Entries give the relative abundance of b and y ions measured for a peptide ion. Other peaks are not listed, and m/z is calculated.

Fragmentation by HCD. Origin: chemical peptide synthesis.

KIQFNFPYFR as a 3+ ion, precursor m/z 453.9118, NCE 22
778.425 (10) <b6>
729.372 (4) <y5>
631.356 (27) <b5>
582.303 (100) <y4>
517.313 (6) <b4>
485.251 (26) <y3>
389.716 (6) <b6 2+>
370.245 (8) <b3>
365.190 (5) <y5 2+>
322.187 (7) <y2>
316.182 (8) <b5 2+>
291.655 (49) <y4 2+>
242.186 (1) <b2>
175.119 (2) <y1>

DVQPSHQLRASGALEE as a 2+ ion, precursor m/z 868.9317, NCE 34
1394.702 (100) <y13>
1347.676 (5) <b13>
1297.650 (23) <y12>
1210.617 (27) <y11>
1073.559 (41) <y10>
945.500 (36) <y9>
832.416 (23) <y8>
811.418 (12) <y15 2+>
795.405 (13) <b15 2+>
792.363 (11) <b7>
730.884 (17) <b14 2+>
697.855 (54) <y13 2+>
674.342 (42) <b13 2+>
664.305 (4) <b6>
649.328 (8) <y12 2+>
638.823 (19) <b12 2+>
605.812 (23) <y11 2+>
566.797 (3) <b10 2+>
531.278 (4) <b9 2+>
527.246 (4) <b5>
440.214 (5) <b4>
390.187 (8) <y3>
343.161 (38) <b3>
277.103 (14) <y2>
215.103 (77) <b2>
148.060 (15) <y1>

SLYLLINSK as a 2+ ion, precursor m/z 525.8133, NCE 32
850.503 (86) <y7>
687.440 (70) <y6>
590.355 (1) <b5>
574.356 (100) <y5>
477.271 (7) <b4>
461.272 (58) <y4>
425.755 (3) <y7 2+>
364.187 (36) <b3>
348.188 (57) <y3>
234.145 (15) <y2>
201.123 (63) <b2>
147.113 (4) <y1>

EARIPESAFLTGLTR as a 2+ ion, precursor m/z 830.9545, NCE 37
1486.790 (2) <b14>
1385.742 (3) <b13>
1304.721 (21) <y12>
1272.658 (10) <b12>
1215.637 (4) <b11>
1191.637 (100) <y11>
1114.589 (6) <b10>
1094.584 (9) <y10>
1001.505 (18) <b9>
965.541 (29) <y9>
878.509 (7) <y8>
854.437 (14) <b8>
807.472 (8) <y7>
783.400 (3) <b7>
766.433 (70) <y14 2+>
730.915 (5) <y13 2+>
696.367 (11) <b6>
660.404 (6) <y6>
596.322 (8) <y11 2+>
567.325 (2) <b5>
557.798 (2) <b10 2+>
547.320 (7) <y5>
501.256 (3) <b9 2+>
470.272 (11) <b4>
446.272 (7) <y4>
427.722 (3) <b8 2+>
389.251 (2) <y3>
357.188 (50) <b3>
276.167 (5) <y2>
201.087 (3) <b2>
175.119 (31) <y1>